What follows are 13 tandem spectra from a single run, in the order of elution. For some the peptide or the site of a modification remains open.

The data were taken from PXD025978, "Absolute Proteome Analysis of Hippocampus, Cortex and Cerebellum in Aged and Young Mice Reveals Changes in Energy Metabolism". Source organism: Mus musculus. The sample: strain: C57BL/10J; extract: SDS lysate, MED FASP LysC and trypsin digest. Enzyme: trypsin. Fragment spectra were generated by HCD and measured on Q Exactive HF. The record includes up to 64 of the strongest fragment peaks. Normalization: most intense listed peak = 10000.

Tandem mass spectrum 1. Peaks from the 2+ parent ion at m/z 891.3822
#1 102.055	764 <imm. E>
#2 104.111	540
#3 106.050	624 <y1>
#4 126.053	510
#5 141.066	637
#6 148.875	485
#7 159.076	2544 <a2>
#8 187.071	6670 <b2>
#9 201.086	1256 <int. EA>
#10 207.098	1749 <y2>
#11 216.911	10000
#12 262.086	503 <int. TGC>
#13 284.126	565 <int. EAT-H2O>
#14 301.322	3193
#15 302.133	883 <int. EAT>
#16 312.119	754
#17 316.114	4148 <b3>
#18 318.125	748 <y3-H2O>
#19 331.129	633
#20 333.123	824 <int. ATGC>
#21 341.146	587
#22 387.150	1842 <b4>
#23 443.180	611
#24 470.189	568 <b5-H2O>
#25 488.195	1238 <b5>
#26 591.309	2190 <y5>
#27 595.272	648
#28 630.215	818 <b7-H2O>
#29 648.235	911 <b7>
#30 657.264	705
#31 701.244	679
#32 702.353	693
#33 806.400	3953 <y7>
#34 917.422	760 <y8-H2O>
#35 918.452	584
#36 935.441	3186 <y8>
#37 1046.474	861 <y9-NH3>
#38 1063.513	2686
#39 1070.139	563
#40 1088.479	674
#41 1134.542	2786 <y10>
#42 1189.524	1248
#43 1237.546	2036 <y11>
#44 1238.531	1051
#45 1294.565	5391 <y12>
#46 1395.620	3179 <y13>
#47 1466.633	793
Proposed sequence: GEEATGCAQESQRVETS
Confidence: confident, 99%

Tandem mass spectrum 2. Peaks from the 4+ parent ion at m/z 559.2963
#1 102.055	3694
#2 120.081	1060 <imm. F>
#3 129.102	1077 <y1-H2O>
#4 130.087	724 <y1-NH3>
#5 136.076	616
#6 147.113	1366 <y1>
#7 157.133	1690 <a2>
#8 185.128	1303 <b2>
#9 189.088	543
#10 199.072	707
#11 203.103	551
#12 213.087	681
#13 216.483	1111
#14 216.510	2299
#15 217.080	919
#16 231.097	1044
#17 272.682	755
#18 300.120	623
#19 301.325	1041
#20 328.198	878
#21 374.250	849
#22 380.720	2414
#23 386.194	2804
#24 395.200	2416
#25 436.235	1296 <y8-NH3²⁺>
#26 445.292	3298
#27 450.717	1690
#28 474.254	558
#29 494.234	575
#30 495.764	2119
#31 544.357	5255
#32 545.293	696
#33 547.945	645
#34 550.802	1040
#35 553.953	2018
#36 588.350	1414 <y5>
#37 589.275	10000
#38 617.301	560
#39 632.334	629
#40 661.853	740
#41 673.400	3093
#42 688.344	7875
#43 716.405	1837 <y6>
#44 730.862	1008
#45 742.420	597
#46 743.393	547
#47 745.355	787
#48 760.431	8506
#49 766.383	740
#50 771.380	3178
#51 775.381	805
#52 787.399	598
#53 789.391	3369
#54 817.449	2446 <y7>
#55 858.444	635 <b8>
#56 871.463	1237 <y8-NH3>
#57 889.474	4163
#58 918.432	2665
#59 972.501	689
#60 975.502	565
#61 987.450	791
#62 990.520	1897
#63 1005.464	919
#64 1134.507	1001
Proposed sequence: IATSNSRQIFNNATQTSRPK
Confidence: probable, 90%
Probable co-eluting peptide: RLCTDVTESEVARAK, charge 3, m/z 559.96; its peaks: y3 374.250, y5 544.357, b5 589.275, y6 673.400, b6 688.344, y7 760.431, b7 789.391, y8 889.474, b8 918.432, y9 990.520, b9 1005.464, b10 1134.507

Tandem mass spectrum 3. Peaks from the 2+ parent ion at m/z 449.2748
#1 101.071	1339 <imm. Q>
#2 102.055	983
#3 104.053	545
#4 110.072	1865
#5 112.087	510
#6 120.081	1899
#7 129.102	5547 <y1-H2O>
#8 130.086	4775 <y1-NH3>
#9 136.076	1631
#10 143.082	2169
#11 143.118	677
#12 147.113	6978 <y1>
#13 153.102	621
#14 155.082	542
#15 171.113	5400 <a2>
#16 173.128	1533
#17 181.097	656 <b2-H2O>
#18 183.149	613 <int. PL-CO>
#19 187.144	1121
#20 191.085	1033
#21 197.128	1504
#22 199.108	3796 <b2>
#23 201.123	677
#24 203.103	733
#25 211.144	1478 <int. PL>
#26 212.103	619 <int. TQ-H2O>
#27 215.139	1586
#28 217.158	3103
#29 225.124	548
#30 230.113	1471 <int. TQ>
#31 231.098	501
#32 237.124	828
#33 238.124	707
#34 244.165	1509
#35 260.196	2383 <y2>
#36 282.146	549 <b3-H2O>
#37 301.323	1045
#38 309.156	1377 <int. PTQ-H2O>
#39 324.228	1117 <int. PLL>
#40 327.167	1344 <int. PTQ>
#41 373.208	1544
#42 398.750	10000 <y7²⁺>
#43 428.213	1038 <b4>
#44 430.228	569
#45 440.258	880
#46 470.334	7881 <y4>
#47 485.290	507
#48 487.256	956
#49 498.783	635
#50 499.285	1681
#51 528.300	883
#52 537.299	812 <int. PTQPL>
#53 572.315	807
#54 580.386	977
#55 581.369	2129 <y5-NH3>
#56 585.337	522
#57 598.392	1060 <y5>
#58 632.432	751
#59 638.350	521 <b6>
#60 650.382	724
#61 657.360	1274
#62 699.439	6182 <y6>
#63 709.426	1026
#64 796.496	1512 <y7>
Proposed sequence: TPTQPLLK
Confidence: confident, 99%

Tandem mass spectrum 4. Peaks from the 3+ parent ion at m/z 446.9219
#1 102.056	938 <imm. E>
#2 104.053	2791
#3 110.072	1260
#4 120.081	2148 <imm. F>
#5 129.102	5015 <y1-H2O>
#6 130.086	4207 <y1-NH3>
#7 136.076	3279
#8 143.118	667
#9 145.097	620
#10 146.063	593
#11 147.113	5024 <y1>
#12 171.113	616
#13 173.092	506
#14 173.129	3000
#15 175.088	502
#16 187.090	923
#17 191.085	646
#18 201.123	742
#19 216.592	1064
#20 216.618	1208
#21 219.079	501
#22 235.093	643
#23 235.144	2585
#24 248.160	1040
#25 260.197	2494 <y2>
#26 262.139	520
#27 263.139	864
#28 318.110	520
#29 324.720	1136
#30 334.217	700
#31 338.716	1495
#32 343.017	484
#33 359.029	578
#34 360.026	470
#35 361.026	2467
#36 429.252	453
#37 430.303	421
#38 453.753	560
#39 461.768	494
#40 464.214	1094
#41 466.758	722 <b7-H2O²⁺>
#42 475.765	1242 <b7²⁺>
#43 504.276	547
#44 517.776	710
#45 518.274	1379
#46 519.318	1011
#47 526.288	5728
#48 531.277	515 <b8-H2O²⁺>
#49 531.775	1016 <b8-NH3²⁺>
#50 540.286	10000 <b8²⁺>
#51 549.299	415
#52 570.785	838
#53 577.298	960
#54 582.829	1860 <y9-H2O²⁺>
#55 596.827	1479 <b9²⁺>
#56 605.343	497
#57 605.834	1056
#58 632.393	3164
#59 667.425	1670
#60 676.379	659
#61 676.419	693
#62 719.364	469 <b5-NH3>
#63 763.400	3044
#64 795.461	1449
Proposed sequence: RFFRELTELK
Confidence: probable, 90%

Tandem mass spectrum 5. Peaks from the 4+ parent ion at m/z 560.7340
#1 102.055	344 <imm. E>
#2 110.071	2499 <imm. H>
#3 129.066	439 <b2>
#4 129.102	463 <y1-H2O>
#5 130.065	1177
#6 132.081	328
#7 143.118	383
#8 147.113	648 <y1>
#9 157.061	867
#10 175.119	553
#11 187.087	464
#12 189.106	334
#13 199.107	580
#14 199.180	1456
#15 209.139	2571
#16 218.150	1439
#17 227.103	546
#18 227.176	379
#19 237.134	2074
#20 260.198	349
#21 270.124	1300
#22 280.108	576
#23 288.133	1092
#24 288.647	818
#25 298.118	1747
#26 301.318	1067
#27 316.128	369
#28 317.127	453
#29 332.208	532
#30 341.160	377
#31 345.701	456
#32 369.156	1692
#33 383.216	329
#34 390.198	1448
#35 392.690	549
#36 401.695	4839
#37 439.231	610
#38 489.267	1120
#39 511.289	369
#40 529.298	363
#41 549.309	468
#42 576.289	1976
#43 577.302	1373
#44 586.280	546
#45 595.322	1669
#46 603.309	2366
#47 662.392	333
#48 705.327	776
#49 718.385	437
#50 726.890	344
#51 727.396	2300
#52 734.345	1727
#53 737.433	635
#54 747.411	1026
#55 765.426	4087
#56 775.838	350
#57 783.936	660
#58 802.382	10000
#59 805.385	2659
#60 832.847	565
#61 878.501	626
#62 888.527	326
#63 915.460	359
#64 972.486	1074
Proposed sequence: AGCECLNESDEHGFDNCLRK
Confidence: possible, 60%
Probable co-eluting peptide: HVLSGTLGIPEHTYR, charge 3, m/z 560.63; its peaks: y1 175.119, b2 237.134, y3 439.231, y4 576.289, b6 595.322, y5 705.327, b8 765.426, y6 802.382, y8 972.486

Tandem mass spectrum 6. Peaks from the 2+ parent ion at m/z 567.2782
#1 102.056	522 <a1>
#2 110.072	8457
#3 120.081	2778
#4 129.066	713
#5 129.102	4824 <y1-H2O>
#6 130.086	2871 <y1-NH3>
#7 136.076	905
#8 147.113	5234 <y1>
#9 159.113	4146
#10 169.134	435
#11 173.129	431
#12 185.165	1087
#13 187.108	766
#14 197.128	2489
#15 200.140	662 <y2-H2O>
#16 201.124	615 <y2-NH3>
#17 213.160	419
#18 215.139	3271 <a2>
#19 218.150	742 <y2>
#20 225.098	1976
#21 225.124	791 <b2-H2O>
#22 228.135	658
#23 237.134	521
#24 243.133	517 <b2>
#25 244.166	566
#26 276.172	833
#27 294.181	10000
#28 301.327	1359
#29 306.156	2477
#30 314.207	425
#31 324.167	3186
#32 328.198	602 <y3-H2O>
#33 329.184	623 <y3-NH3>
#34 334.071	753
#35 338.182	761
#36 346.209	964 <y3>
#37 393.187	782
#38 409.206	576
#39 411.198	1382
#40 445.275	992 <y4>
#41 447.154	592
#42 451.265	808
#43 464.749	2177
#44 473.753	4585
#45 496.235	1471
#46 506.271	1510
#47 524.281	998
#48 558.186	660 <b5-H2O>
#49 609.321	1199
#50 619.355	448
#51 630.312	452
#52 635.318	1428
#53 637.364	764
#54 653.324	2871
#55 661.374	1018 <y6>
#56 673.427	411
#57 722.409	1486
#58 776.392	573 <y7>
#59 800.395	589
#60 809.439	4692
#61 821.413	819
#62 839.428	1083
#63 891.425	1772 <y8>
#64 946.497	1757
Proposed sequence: EIDDCLVQAK
Confidence: confident, 99%
Probable co-eluting peptide: SVHSLISDFK, charge 2, m/z 566.80; its peaks: b2 187.108, y2 294.181, b3 324.167, y3 409.206, b4 411.198, b5 524.281, y5 609.321, b6 637.364, y6 722.409, y7 809.439, b8 839.428, y8 946.497

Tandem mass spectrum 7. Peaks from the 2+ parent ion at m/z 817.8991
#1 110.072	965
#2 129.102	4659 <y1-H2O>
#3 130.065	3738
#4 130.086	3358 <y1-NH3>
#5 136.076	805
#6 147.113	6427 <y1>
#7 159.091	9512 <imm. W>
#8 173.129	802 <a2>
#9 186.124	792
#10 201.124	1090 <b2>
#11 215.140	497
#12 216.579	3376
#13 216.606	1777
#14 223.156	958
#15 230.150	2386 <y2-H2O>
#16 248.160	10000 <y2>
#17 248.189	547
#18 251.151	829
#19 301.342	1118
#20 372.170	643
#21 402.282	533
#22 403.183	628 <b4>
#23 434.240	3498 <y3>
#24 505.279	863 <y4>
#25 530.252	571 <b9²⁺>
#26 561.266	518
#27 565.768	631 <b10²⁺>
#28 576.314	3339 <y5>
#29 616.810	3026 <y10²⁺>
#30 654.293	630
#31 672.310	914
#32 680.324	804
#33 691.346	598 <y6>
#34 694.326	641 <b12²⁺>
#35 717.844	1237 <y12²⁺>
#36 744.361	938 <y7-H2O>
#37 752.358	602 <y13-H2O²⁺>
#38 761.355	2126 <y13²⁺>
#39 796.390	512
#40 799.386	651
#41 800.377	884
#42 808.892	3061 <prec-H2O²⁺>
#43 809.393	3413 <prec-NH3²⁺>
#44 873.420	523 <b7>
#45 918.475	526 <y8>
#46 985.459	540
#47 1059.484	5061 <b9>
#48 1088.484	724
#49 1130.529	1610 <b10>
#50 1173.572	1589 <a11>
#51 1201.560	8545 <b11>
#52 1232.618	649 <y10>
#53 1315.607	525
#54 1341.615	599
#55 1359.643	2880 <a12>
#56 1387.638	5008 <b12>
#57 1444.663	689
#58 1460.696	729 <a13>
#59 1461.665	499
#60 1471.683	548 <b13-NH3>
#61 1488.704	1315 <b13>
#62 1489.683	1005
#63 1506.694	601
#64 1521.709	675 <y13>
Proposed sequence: ISSDWQRADAAWTK
Confidence: confident, 99%

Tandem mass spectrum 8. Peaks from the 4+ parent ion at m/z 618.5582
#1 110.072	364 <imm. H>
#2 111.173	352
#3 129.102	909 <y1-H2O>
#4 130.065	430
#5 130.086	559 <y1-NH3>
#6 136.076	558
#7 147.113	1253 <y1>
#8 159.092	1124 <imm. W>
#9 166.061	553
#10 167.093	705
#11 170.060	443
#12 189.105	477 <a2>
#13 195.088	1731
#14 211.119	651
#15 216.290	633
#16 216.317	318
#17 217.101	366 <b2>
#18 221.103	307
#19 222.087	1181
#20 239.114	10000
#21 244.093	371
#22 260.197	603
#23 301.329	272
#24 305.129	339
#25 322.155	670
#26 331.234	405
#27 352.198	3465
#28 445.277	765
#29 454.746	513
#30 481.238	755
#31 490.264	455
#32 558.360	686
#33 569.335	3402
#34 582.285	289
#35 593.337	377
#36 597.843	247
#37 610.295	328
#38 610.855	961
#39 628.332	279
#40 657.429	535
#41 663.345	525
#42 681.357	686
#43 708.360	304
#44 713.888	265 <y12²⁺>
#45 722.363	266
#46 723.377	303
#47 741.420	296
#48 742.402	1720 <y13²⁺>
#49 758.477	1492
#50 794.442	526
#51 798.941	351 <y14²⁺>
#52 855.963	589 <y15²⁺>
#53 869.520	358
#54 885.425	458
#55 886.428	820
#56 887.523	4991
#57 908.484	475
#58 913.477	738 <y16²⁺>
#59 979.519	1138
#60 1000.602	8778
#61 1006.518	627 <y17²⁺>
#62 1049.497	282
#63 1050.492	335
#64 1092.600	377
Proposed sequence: ICDQWDNLGSLTHSRREALEK
Confidence: probable, 90%

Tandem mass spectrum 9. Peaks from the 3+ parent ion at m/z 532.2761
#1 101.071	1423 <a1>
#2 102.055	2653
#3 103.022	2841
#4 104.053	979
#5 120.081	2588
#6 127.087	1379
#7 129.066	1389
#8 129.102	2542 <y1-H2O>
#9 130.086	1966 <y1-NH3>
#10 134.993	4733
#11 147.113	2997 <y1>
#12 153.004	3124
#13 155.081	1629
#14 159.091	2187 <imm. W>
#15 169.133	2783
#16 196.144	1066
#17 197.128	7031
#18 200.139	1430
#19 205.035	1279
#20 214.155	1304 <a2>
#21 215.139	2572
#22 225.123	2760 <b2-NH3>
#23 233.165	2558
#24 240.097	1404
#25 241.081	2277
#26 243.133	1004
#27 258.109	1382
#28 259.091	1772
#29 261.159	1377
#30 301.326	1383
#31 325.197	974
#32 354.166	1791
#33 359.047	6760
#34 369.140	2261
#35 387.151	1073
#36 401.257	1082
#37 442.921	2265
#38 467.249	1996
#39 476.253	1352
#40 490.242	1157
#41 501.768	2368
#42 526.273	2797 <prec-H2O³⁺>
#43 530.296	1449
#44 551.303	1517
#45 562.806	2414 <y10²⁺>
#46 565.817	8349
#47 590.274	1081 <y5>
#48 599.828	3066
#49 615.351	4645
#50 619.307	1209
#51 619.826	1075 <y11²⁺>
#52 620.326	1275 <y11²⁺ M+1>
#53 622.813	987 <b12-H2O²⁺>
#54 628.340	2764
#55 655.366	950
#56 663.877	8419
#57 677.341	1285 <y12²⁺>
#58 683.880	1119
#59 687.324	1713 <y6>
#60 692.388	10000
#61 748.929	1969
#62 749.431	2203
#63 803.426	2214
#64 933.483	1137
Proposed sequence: QLDNPARIPPCGWK
Confidence: probable, 90%

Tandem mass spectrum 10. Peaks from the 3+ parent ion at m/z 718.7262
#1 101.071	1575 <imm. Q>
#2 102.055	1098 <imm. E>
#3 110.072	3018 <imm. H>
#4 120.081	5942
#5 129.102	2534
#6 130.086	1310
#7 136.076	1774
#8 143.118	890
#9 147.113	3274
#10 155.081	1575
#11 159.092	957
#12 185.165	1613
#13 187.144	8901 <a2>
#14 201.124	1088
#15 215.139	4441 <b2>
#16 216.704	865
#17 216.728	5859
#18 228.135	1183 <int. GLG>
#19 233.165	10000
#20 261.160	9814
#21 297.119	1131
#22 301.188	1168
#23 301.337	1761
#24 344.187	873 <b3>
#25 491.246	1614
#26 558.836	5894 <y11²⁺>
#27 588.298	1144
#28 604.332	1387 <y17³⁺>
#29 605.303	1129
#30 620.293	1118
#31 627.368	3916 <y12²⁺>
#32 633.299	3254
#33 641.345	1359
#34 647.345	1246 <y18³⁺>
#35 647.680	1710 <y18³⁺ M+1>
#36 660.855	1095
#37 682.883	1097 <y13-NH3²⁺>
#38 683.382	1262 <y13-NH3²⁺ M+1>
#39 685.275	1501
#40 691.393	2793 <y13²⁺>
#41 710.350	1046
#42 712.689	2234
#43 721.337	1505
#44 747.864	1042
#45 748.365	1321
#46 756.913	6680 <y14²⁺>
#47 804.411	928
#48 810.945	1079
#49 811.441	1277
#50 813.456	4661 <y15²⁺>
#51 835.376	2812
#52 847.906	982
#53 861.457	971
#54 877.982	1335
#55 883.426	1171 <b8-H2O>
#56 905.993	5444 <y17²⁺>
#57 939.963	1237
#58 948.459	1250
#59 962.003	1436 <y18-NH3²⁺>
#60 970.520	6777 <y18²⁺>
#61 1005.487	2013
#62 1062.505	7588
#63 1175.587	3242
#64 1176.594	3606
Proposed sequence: TLEGQLMQHPGLGIPRPGPR
Confidence: probable, 90%
Probable co-eluting peptide: LFIGGLNTETNEK, charge 2, m/z 718.38; its peaks: y1 147.113, b2 261.160, y4 491.246, y5 620.293, y6 721.337, y7 835.376, y8 948.459, y9 1005.487, y10 1062.505, y11 1175.587

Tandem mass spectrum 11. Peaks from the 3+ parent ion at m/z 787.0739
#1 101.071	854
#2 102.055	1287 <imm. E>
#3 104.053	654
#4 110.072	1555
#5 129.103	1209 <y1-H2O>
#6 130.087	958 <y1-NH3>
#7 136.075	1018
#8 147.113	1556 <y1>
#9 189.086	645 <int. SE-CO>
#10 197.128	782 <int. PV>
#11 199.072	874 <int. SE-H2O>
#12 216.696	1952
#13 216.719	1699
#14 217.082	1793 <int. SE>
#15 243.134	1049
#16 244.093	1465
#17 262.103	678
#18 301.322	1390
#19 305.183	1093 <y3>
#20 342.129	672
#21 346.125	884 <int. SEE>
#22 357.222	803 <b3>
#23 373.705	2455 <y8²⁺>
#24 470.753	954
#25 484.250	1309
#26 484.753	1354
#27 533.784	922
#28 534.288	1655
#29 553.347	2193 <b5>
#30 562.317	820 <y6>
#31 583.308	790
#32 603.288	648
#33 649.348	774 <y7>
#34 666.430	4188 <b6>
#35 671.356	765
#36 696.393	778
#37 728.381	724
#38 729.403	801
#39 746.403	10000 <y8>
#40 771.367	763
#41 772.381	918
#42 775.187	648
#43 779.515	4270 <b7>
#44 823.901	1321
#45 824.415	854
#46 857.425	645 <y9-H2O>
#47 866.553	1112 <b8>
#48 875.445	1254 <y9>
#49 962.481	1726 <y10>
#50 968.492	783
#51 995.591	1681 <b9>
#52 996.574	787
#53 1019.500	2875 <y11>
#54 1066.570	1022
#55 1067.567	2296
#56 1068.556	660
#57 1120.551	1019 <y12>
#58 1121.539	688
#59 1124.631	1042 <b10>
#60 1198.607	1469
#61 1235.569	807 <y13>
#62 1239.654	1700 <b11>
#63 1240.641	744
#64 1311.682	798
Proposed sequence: SRIPVLLSEEDTGSEPSGSLSAK
Confidence: confident, 99%

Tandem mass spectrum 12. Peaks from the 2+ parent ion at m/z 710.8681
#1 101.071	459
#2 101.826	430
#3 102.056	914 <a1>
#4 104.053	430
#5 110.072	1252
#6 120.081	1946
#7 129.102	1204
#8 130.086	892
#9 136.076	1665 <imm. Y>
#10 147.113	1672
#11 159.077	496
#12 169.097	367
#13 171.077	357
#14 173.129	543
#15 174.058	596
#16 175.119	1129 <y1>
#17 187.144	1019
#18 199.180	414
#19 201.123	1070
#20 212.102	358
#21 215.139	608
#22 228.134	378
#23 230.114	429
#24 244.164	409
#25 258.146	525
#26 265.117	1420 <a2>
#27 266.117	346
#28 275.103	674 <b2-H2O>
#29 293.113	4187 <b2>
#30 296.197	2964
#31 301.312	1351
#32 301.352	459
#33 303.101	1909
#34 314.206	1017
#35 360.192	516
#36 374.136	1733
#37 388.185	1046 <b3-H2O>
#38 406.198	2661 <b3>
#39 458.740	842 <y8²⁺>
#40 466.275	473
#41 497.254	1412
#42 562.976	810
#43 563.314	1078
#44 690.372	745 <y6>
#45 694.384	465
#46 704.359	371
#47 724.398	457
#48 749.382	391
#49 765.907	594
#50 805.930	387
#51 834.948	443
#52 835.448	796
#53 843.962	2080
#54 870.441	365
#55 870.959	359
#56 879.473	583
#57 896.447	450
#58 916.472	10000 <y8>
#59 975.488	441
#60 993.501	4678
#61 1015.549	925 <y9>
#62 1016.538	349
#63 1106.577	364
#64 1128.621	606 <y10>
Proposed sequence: EYLVPELSSEVR
Confidence: probable, 90%

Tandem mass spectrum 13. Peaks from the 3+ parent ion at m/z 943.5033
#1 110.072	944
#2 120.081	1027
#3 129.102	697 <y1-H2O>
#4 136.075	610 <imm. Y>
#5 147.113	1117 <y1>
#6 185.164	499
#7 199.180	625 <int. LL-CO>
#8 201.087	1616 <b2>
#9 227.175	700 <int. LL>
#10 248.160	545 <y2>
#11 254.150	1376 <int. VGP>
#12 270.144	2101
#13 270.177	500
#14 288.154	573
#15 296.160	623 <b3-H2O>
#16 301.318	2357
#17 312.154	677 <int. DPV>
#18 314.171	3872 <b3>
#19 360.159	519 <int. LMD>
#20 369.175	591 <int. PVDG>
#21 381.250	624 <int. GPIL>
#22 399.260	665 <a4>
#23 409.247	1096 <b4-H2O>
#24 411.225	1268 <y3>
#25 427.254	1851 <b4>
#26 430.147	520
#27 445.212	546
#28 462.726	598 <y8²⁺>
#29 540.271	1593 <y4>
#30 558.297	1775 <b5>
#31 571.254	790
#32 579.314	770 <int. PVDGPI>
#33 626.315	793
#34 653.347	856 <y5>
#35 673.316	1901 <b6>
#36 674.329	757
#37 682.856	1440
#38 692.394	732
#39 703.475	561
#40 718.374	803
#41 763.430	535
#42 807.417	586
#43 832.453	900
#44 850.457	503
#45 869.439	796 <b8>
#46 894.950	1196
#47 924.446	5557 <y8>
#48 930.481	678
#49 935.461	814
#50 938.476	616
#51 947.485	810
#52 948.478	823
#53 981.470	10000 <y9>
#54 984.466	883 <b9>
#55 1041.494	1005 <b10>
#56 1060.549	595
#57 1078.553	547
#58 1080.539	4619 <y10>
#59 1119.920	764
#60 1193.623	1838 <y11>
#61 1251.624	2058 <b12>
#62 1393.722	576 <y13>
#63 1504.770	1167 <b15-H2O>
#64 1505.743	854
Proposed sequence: EALLMDPVDGPILASLLVGPCALEYTK
Confidence: confident, 99%